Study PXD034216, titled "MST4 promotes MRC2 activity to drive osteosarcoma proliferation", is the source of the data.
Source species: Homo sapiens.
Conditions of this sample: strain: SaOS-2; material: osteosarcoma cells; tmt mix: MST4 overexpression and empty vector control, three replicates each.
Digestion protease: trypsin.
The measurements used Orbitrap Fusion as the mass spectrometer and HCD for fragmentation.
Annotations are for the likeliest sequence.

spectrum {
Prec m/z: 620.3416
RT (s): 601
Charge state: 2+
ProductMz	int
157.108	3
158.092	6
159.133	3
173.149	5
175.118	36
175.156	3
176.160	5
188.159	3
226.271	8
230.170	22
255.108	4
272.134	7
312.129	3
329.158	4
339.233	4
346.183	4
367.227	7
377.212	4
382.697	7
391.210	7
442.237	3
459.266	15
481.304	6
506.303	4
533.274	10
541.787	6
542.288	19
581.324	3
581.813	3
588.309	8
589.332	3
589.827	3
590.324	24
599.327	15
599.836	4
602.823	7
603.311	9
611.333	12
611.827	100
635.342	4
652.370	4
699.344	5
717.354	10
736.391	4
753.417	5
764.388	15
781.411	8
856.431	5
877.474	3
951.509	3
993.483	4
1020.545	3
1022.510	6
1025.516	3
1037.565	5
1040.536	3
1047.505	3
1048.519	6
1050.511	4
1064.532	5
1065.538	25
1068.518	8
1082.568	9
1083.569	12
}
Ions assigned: 175.118 is y1; 346.183 is y3; 459.266 is y4; 588.309 is y5; 717.354 is y6; 367.227 is b1; 652.370 is b3; 781.411 is b4; 391.210 is b4 2+; 951.509 is b6; 157.108 is y1-H2O; 158.092 is y1-NH3; 272.134 is y2-NH3; 329.158 is y3-NH3; 442.237 is y4-NH3; 699.344 is y6-H2O; 856.431 is y7-NH3; 506.303 is b2-NH3; 635.342 is b3-NH3; 764.388 is b4-NH3; 382.697 is b4-NH3 2+; 877.474 is b5-NH3; 339.233 is a1; 753.417 is a4; 611.333 is prec-H2O 2+; 611.827 is prec-NH3 2+; 230.170 is cleaved tag
Candidates:
1) (tmt)-HREEIGNR [confident]
Formula: C48[13C]4H87N18[15N]O16
Calculated mass: 1238.6683 Da
Mass error: +0.3 ppm
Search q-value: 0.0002